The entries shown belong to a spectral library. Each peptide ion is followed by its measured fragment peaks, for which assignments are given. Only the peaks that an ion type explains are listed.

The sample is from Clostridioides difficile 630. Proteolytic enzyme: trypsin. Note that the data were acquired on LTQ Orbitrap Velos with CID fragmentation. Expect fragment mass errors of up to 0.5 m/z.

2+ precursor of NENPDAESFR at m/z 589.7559
mz[226.07] = 8 (b2-H2O)
mz[244.08] = 28 (b2)
mz[341.14] = 6 (b3-NH3)
mz[358.12] = 13 (b3)
mz[391.27] = 12 (y3-H2O)
mz[409.30] = 7 (y3)
mz[427.23] = 9 (a4)
mz[468.26] = 16 (y8^2)
mz[538.43] = 8 (y4)
mz[553.34] = 4 (b5-NH3)
mz[581.07] = 52 (prec-H2O^2)
mz[609.49] = 5 (y5)
mz[641.35] = 4 (b6)
mz[770.41] = 6 (b7)
mz[803.50] = 5 (y7-H2O)
mz[821.48] = 100 (y7)
mz[822.47] = 10 (y7 M+1)
mz[918.49] = 4 (y8-NH3)
mz[935.52] = 53 (y8)
mz[936.51] = 8 (y8 M+1)
Estimated confidence: 0.99

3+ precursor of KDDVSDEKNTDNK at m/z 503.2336
mz[226.19] = 5 (b2-H2O)
mz[243.15] = 3 (y2-H2O)
mz[261.13] = 45 (y2)
mz[341.13] = 3 (b3-H2O)
mz[360.30] = 4 (y6^2)
mz[424.85] = 64 (y7^2)
mz[441.31] = 4 (b4-NH3)
mz[458.30] = 6 (b4)
mz[477.37] = 4 (y4)
mz[482.23] = 4 (y8^2)
mz[575.49] = 10 (y10^2)
mz[591.30] = 13 (y5)
mz[592.30] = 3 (y5 M+1)
mz[624.47] = 100 (b11^2)
mz[632.74] = 7 (y11^2)
mz[642.32] = 3 (b6-H2O)
mz[643.30] = 15 (b6-NH3)
mz[644.34] = 3 (b6-NH3 M+1)
mz[660.32] = 43 (b6)
mz[661.33] = 12 (b6 M+1)
mz[681.65] = 10 (b12^2 or y12-H2O^2)
mz[690.46] = 58 (y12^2)
mz[789.32] = 5 (b7)
mz[917.54] = 2 (b8)
Estimated confidence: 0.99

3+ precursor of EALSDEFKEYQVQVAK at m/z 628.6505
mz[296.16] = 10 (b3-H2O)
mz[317.26] = 8 (y3)
mz[383.24] = 11 (b4-H2O)
mz[418.42] = 12 (y7^2)
mz[445.38] = 21 (y4)
mz[446.36] = 7 (y4 M+1)
mz[498.30] = 5 (b5-H2O)
mz[544.42] = 43 (y5)
mz[545.41] = 9 (y5 M+1)
mz[547.15] = 23 (y9^2)
mz[562.17] = 29 (y14^3)
mz[598.04] = 18 (b10-H2O^2)
mz[611.45] = 7 (y10-H2O^2)
mz[620.20] = 36 (y10^2)
mz[661.98] = 26 (b11-H2O^2)
mz[672.49] = 42 (y6)
mz[673.57] = 10 (y6 M+1)
mz[685.19] = 42 (y11^2)
mz[711.68] = 29 (b12-H2O^2)
mz[742.65] = 69 (y12^2)
mz[777.11] = 13 (y13-H2O^2)
mz[786.20] = 100 (y13^2)
mz[825.25] = 39 (b14-H2O^2)
mz[842.75] = 24 (y14^2)
mz[860.42] = 13 (b15-H2O^2)
mz[1031.58] = 42 (b9-H2O)
mz[1032.63] = 19 (b9-H2O M+1)
mz[1322.76] = 6 (b11-H2O)
Estimated confidence: 0.99

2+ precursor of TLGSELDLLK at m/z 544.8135
mz[187.13] = 16 (a2)
mz[215.10] = 11 (b2)
mz[494.29] = 2 (y9^2)
mz[535.88] = 22 (prec-H2O^2)
mz[730.55] = 5 (y6)
mz[731.45] = 1 (y6 M+1)
mz[817.58] = 5 (y7)
mz[856.57] = 3 (y8-H2O)
mz[874.57] = 100 (y8)
mz[875.58] = 17 (y8 M+1)
mz[942.62] = 3 (b9)
Estimated confidence: 0.99